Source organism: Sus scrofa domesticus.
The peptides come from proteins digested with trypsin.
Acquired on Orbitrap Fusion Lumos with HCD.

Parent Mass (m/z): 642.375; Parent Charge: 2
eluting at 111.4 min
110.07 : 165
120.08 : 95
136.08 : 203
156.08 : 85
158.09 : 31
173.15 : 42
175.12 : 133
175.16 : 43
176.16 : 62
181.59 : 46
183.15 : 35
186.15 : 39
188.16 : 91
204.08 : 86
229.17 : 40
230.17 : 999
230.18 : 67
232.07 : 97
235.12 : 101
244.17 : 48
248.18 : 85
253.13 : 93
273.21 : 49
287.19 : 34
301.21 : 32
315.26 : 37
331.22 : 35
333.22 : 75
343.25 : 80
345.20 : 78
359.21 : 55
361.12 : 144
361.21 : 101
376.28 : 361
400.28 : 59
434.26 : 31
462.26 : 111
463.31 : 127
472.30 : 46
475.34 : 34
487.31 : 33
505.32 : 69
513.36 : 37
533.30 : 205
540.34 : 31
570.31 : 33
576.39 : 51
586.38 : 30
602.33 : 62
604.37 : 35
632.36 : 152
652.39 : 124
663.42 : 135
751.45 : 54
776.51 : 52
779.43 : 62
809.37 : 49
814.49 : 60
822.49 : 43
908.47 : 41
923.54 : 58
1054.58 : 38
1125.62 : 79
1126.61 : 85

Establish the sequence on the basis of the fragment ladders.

The precursor ion at m/z 642.375 carries charge 2+, so its neutral mass is 1282.735 Da.

y series, read from the C-terminus, beginning at water plus a proton (19.018):
y1 376.28: +357.26 = K(+229.16)
y2 505.32: +129.04 = E
y3 652.39: +147.07 = F
y4 751.45: +99.06 = V
y5 822.49: +71.04 = A
y6 923.54: +101.05 = T
The whole peptide (MH+) lies 360.20 above the last y ion, matching M with the terminal +229.16

For the b series, read from the N-terminus and start from a proton (1.007):
b1 361.21: +360.20 = M with the terminal +229.16
b2 462.26: +101.05 = T
b3 533.30: +71.04 = A
b4 632.36: +99.06 = V
b5 779.43: +147.07 = F
b6 908.47: +129.04 = E
MH+ - H2O - last b ion: 357.26 = K(+229.16)

The spectrum is assigned to (tmt)-MTAVFEK(tmt), calculated mass 1282.736 Da.

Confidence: confident, 99%
Peak assignments:
120.08: imm F
230.17: cleaved tag
333.22: a1
361.21: b1
376.28: y1
434.26: a2
462.26: b2
487.31: y2-H2O
505.32: y2
533.30: b3
604.37: a4
632.36: b4
652.39: y3
751.45: y4
779.43: b5
822.49: y5
908.47: b6
923.54: y6